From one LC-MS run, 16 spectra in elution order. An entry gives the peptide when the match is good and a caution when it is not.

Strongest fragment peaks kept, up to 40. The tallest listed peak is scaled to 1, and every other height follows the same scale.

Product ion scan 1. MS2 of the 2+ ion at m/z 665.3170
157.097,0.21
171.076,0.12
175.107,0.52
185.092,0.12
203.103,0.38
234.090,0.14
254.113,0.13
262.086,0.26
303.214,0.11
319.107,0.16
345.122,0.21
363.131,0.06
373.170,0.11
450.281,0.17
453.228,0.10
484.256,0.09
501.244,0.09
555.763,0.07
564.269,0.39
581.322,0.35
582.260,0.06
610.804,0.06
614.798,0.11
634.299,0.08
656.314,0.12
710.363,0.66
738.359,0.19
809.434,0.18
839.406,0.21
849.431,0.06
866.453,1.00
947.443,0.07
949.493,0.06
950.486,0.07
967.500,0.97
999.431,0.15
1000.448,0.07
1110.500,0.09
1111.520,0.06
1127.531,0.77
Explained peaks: y(2) (303.214), y(3) (450.281), y(4) (581.322), y(5) (710.363), y(6) (809.434), y(7) (866.453), y(8) (967.500), y(8)^2+ (484.256), y(9) (1127.531), y(9)^2+ (564.269), y(10)^2+ (614.798), b(2) (203.103), b(3) (363.131), y(7)-17 (849.431), y(8)-18 (949.493), y(9)-17 (1110.500), b(2)-18 (185.092), b(3)-18 (345.122), a(2) (175.107), parent-18^2+ (656.314), internal GV (157.097), internal TC[Carbamidomethyl]-28 (234.090), internal TC[Carbamidomethyl] (262.086), internal C[Carbamidomethyl]TG (319.107)
Ranking:
#1 TTC[Carbamidomethyl]TGVEMFRK 99%

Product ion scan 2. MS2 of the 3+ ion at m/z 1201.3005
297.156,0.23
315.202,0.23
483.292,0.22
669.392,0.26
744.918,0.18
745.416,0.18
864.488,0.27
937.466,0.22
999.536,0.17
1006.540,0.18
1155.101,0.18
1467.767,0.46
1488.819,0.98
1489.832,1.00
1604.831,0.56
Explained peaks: y(3) (315.202), y(5) (483.292), y(10) (864.488), y(16) (1488.819), y(16)^2+ (744.918), y(22)^2+ (999.536), b(7) (669.392), b(17) (1604.831), internal QPA (297.156), y(16)^2+ iso1 (745.416), y(16) iso1 (1489.832)
Ranking:
#1 LKVEGAAPAAEEQPAAAPAQAAAPAAEQKPAAAAPAPAK 60%
#2 another sequence or form 40%

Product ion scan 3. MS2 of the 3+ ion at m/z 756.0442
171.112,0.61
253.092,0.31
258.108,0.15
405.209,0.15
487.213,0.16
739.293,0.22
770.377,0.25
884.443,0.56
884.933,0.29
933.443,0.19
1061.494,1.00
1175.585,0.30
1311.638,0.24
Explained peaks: y(3) (405.209), y(6) (770.377), y(7) (933.443), y(9) (1061.494), y(11) (1311.638), y(16)^2+ (884.443), b(2) (171.112), internal AGE (258.108)
Ranking:
#1 VAAGEAGGITQHIGAYHVETER 90%

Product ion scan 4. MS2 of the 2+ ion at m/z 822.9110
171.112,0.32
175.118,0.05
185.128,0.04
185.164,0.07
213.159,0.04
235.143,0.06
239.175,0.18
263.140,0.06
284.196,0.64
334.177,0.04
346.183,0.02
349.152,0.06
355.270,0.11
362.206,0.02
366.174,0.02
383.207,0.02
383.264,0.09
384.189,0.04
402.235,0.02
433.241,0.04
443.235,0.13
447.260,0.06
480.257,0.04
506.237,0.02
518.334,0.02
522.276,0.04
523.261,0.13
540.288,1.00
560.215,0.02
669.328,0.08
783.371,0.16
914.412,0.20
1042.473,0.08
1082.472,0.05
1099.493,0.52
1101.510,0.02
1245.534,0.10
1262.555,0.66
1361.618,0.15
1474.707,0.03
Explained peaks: y(1) (175.118), y(3) (346.183), y(4) (443.235), y(5) (540.288), y(6) (669.328), y(7) (783.371), y(8) (914.412), y(9) (1042.473), y(10) (1099.493), y(11) (1262.555), y(12) (1361.618), y(13) (1474.707), b(2) (171.112), b(3) (284.196), b(4) (383.264), y(5)-17 (523.261), y(10)-17 (1082.472), y(11)-17 (1245.534), a(4) (355.270), internal AL (185.128), internal LV-28 (185.164), internal LV (213.159), internal VY-28 (235.143), internal VY (263.140), internal YGQ (349.152), internal PPGN (366.174), internal LVYG (433.241), internal ALVY (447.260)
Ranking:
#1 VALVYGQMNEPPGNR 99%

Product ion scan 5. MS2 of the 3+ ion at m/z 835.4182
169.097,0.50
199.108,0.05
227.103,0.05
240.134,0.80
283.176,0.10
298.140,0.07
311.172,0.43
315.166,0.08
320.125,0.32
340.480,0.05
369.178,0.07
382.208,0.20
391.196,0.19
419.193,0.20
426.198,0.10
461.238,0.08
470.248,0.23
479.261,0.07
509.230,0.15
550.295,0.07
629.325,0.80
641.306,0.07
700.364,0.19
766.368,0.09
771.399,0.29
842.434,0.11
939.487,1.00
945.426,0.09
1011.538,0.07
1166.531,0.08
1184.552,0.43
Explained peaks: y(4) (461.238), y(6) (629.325), y(6)^2+ (315.166), y(7) (700.364), y(8) (771.399), y(9) (842.434), y(10) (939.487), y(10)^2+ (470.248), b(3) (320.125), b(4) (419.193), b(10) (945.426), b(13) (1184.552), a(4) (391.196), internal PA (169.097), internal TP (199.108), internal PE (227.103), internal PAA (240.134), internal PEA (298.140), internal AAPA (311.172), internal GDVP (369.178), internal PAAAA (382.208), internal PAEQ (426.198), internal PAAPAA (479.261)
Ranking:
#1 FGDVPEAAGTPAAPAAAAPAAAPAEQGK 90%

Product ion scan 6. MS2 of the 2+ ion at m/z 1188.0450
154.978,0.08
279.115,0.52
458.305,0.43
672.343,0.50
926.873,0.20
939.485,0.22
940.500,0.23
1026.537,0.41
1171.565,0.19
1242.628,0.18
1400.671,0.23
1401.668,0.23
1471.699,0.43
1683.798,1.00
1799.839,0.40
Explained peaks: y(7) (672.343), y(10) (939.485), y(11) (1026.537), y(13) (1242.628), y(15) (1400.671), y(16) (1471.699), y(18) (1683.798), b(2) (279.115), y(15) iso1 (1401.668)
Ranking:
#1 MFINADPDAGTSESPGIGGPTGQR 90%

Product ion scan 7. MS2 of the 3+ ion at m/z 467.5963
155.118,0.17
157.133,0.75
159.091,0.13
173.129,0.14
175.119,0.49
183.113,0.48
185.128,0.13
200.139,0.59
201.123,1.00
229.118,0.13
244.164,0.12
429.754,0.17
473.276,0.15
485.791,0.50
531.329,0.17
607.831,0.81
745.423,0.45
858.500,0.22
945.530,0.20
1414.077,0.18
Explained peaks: y(4) (531.329), y(6) (745.423), y(7) (858.500), y(7)^2+ (429.754), y(8) (945.530), y(8)^2+ (473.276), a(2) (200.139)
Ranking:
#1 NLDLSLVDRVEK 90%

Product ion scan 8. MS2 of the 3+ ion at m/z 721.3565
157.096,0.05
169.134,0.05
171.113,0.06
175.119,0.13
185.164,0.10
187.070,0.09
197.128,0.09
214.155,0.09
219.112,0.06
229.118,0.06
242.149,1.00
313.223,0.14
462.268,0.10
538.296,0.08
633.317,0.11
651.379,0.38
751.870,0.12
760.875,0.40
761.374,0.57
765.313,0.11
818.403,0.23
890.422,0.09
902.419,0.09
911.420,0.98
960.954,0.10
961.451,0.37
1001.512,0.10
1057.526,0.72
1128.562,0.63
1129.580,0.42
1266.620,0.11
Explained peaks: y(1) (175.119), y(4) (538.296), y(5) (651.379), y(9) (1057.526), y(10) (1128.562), y(11)^2+ (633.317), y(14)^2+ (760.875), y(17)^2+ (911.420), y(18)^2+ (960.954), b(3) (242.149), y(14)-18^2+ (751.870), y(17)-18^2+ (902.419), a(3) (214.155), internal VG (157.096), internal GL (171.113), internal GE (187.070), internal DI (229.118), y(14)^2+ iso1 (761.374)
Ranking:
#1 AGLVGEDGPTHAGSFDISYLR 99%

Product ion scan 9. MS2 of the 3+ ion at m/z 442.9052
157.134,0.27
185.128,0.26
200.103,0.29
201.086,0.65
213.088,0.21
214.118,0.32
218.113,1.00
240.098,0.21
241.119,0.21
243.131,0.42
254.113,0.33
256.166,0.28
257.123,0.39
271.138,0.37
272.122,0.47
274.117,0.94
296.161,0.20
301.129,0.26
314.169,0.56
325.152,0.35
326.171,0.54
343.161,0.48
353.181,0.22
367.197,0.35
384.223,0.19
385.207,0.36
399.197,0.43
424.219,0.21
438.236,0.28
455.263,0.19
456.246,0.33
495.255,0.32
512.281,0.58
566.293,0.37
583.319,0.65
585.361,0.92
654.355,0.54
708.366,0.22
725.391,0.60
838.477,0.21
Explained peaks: y(2) (218.113), b(3) (271.138), b(4) (399.197), b(5) (512.281), b(6) (583.319), b(7) (654.355), b(8) (725.391), b(9) (838.477), y(2)-18 (200.103), y(2)-17 (201.086), y(3)-17 (272.122), y(4)-17 (343.161), b(3)-17 (254.113), b(5)-17 (495.255), b(6)-17 (566.293), b(8)-17 (708.366), internal LA-28 (157.134), internal LA (185.128), internal AAA (214.118), internal IE (243.131), internal LAA (256.166), internal QQ (257.123), internal AIE-18 (296.161), internal AIE (314.169), internal QLAA (384.223), internal AAIE (385.207)
Ranking:
#1 AAQQLAAAIEAAAQ 99%

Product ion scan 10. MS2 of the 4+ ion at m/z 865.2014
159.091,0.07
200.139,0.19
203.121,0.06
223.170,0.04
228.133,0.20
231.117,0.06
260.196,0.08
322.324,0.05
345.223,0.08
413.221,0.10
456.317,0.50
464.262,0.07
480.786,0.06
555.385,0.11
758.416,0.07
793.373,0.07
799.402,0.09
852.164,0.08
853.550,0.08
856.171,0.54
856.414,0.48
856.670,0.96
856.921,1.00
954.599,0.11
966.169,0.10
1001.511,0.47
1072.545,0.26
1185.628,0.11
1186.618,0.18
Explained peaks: y(2) (260.196), y(4) (456.317), y(5) (555.385), y(8) (853.550), y(9) (954.599), b(2) (228.133), b(4) (464.262), b(29)^3+ (1001.511), a(2) (200.139)
Ranking:
#1 NIVHGINHTDIGADDKIISAASC[Carbamidomethyl]TTNAIVPVLK 60%
#2 another sequence or form 40%

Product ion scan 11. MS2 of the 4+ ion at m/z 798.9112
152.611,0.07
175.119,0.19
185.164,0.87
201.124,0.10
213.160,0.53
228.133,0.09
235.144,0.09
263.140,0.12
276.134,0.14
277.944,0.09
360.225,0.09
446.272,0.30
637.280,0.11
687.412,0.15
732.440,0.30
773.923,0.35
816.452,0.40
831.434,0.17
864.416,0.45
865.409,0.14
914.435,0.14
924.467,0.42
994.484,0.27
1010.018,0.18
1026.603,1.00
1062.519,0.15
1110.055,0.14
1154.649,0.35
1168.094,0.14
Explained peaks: y(1) (175.119), y(4) (446.272), y(6) (687.412), y(7) (816.452), y(9) (1026.603), y(10) (1154.649), y(14)^2+ (773.923), y(15)^2+ (831.434), y(17)^2+ (924.467), b(2) (213.160), b(9) (1062.519), a(2) (185.164), internal SI (201.124), internal GLG (228.133), internal YV-28 (235.144), internal YV (263.140)
Ranking:
#1 VLYVFTHDSIGLGEDGPTHQPIEQLASLR 90%

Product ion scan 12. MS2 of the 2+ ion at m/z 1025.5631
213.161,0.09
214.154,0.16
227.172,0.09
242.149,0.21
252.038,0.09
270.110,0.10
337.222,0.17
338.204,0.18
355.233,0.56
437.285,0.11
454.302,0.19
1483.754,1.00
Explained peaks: y(15) (1483.754), b(2) (242.149), b(3) (355.233), b(4) (454.302), b(3)-18 (337.222), b(3)-17 (338.204), a(2) (214.154), internal LV (213.161), internal PGD (270.110)
Ranking:
#1 QILVLPGDGIGPEIMAEAVK 60%
#2 another sequence or form 40%

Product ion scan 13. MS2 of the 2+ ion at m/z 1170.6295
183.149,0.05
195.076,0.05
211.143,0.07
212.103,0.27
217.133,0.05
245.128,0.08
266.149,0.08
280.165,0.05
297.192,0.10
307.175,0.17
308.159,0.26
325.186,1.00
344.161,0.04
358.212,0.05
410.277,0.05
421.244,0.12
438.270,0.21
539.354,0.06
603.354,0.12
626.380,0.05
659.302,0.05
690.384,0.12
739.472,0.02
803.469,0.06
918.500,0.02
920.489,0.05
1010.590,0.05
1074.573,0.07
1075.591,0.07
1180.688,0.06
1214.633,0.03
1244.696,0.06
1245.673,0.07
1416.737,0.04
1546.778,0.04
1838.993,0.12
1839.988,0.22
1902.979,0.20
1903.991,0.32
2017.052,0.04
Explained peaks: y(5) (603.354), y(6) (690.384), y(7) (803.469), y(8) (918.500), y(12) (1244.696), y(14) (1416.737), y(18) (1902.979), b(2) (212.103), b(3) (325.186), b(4) (438.270), y(5)-64 (539.354), y(7)-64 (739.472), y(10)-64 (1010.590), y(12)-64 (1180.688), y(18)-64 (1838.993), b(2)-17 (195.076), b(3)-18 (307.175), b(3)-17 (308.159), b(4)-17 (421.244), b(20)-64 (2017.052), a(3) (297.192), a(4) (410.277), internal PI-28 (183.149), internal PI (211.143), internal PF-28 (217.133), internal PF (245.128), internal PVM[Oxidation] (344.161), internal IPF (358.212), internal PFIEGD (659.302), y(18)-64 iso1 (1839.988), y(18) iso1 (1903.991)
Ranking:
#1 NPIIPFIEGDGIGVDISPVM[Oxidation]IK 90%

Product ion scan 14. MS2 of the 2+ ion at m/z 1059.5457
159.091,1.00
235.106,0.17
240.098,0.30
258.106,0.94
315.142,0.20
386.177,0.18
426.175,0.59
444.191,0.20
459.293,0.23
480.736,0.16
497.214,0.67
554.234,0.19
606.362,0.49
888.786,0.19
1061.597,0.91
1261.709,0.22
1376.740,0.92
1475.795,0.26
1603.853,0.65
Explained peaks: y(4) (459.293), y(5) (606.362), y(10) (1061.597), y(12) (1261.709), y(13) (1376.740), y(14) (1475.795), y(16) (1603.853), b(2) (258.106), b(3) (444.191), b(2)-18 (240.098), b(3)-18 (426.175), b(4)-18 (497.214), b(5)-18 (554.234), internal QW (315.142), immonium W (159.091)
Ranking:
#1 EQWAGAVDTVGGDILFNVVK 90%

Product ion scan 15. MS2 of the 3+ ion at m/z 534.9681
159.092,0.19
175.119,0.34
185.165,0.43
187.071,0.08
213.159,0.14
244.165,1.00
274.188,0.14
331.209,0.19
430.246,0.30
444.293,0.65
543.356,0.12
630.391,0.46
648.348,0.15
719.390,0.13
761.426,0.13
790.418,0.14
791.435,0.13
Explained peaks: y(2) (244.165), y(3) (430.246), y(5) (648.348), y(6) (719.390), y(7) (790.418), b(2) (213.159), a(2) (185.165), internal EG (187.071), immonium W (159.092)
Ranking:
#1 LVEGISTLAAAFWPK 90%
Looks chimeric with: QSYLDYAMSVIVGR [z=3] - y(1) (175.119), y(3) (331.209), y(4) (444.293), y(5) (543.356), y(6) (630.391)

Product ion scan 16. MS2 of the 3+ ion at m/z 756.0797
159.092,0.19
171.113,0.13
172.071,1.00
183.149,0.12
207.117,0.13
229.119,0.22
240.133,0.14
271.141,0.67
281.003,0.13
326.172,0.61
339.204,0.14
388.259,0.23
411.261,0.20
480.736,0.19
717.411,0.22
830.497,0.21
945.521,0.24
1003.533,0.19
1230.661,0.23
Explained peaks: y(3) (388.259), y(6) (717.411), y(7) (830.497), y(8) (945.521), y(11) (1230.661), b(2) (172.071), b(3) (271.141), internal GI (171.113), internal LD (229.119), internal LDP (326.172)
Ranking:
#1 GNVLDPLDIVDGIDLDTLLQK 90%

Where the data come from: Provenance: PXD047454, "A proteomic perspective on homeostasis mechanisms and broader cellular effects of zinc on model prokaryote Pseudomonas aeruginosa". organism=Pseudomonas aeruginosa PAO1. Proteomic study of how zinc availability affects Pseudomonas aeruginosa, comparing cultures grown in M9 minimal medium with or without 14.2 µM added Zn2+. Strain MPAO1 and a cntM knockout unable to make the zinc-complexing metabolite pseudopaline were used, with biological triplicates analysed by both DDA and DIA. Sample details: material: cells; medium: M9 minimal medium; time: 16 h (mid-log phase). Protein cleavage by trypsin. For these measurements the instrument was Q Exactive.